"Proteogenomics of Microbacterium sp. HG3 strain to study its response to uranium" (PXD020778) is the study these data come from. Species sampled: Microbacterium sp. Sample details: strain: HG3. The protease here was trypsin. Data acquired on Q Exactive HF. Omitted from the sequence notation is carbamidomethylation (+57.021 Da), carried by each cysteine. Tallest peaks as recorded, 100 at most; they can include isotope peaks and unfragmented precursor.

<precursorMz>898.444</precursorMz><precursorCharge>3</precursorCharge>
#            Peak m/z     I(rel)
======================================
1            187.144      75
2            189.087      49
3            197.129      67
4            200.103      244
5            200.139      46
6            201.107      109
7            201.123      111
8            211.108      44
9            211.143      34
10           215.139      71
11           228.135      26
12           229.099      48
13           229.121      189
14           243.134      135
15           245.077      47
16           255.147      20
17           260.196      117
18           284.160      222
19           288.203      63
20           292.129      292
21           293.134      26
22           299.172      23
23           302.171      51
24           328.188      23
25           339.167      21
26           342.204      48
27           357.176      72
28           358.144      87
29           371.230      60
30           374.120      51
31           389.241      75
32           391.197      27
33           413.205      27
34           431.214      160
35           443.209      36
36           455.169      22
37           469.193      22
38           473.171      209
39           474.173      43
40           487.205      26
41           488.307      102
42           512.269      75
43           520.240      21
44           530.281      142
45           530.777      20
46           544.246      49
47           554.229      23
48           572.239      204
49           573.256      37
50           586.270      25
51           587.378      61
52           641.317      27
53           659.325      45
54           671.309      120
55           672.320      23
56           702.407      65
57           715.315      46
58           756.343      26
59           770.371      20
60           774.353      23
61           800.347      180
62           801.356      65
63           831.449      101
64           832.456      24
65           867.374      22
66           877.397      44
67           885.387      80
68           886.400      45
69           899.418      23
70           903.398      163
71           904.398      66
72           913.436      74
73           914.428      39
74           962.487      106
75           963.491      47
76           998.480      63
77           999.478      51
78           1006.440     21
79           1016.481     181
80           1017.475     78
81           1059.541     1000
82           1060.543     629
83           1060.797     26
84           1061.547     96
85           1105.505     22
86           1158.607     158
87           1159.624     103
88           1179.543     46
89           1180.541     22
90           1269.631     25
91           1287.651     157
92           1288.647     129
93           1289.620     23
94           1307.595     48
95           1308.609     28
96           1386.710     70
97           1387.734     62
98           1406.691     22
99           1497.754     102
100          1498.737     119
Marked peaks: int(TL-CO) 187.144, b2 189.087, int(VP) 197.129, int(QV-CO) 200.139, int(PM-CO) 201.107, int(EV-CO) 201.123, int(EV-H2O) 211.108, int(TL) 215.139, int(QV) 228.135, int(PM) 229.099, int(EV) 229.121, int(LE) 243.134, int(ED) 245.077, y2 260.196, b3-H2O 284.160, int(YQ) 292.129, int(YQ) 13C 293.134, b3 302.171, int(VEV) 328.188, int(QVE-H2O) 339.167, int(LEV) 342.204, int(QVE) 357.176, int(PME) 358.144, y3-H2O 371.230, int(EDE) 374.120, y3 389.241, int(YQV) 391.197, b4-H2O 413.205, b4 431.214, int(PMED) 473.171, int(PMED) 13C 474.173, int(EDEI) 487.205, y4 488.307, b5-H2O 512.269, int(YQVE) 520.240, b5 530.281, int(PMEDV) 572.239, y5 587.378, b6-H2O 641.317, b6 659.325, int(PMEDVV) 671.309, y6 702.407, b7-H2O 756.343, b7 774.353, y7 831.449, y7 13C 832.456, b8-H2O 885.387, b8 903.398, b8 13C 904.398, y8 962.487, y8 13C 963.491, b9-H2O 998.480, b9-H2O 13C 999.478, b9 1016.481, y9 1059.541, y9 13C 1060.543, y9 13C2 1061.547, y10 1158.607, b10 1179.543, b10 13C 1180.541, y11-H2O 1269.631, y11 1287.651, y11 13C 1288.647, b11 1307.595, b11 13C 1308.609, y12 1386.710, y13-NH3 1497.754
Assignment: STLEVEDEIYQVEVPMEDVVEIK (99%)
Formula: C118H189N25O44S